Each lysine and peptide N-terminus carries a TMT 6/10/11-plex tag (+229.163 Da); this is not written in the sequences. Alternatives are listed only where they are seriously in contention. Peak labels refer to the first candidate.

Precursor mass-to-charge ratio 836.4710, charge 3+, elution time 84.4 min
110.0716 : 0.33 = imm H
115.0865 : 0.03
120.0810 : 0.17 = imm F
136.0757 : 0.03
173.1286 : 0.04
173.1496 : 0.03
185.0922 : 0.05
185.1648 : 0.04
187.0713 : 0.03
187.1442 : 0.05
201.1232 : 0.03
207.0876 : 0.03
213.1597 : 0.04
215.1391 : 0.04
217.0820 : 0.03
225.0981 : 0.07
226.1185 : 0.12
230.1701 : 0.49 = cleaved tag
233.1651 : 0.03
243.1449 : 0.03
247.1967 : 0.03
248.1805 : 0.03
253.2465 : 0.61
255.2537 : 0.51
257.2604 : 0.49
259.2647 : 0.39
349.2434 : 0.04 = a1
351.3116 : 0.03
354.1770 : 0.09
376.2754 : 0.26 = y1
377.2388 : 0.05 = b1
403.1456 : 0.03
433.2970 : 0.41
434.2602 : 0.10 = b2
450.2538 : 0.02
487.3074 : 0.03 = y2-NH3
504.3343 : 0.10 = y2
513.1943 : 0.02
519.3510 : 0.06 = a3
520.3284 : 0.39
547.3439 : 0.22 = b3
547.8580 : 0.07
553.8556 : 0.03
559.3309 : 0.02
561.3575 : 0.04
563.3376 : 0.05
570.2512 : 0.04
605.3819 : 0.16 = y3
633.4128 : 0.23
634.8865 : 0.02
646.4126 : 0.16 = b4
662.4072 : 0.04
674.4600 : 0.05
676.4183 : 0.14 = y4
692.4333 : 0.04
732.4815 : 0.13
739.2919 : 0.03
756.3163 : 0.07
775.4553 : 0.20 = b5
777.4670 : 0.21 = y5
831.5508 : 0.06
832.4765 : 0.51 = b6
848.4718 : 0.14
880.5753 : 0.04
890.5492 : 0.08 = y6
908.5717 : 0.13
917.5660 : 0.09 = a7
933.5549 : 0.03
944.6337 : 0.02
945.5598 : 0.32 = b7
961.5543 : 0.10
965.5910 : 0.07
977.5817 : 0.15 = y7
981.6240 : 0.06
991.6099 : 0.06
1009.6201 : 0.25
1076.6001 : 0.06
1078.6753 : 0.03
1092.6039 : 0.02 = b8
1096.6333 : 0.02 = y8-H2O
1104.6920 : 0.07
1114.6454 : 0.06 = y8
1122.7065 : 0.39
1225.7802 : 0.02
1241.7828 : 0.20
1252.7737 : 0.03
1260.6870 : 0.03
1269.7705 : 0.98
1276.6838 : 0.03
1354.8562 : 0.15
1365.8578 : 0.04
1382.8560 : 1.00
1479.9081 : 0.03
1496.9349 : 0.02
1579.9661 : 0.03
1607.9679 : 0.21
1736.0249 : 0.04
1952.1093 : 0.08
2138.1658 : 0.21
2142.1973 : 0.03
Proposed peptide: FGIVEGLM(+15.99)STIHSITATQK
Confidence in the match: 0.55
Competing matches: FGIVEGLM(+15.99)TTVHSITATQK, probability 0.35
More than one peptide fits the precursor and some of the fragments.
Measured neutral mass: 2506.391 Da

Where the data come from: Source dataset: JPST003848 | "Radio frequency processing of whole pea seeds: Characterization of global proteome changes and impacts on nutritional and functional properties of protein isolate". The sample was obtained from Lathyrus oleraceus subsp. oleraceus. Conditions of this sample: material: seed protein isolate. The digest was prepared with trypsin. Mass spectrometer used: Q Exactive.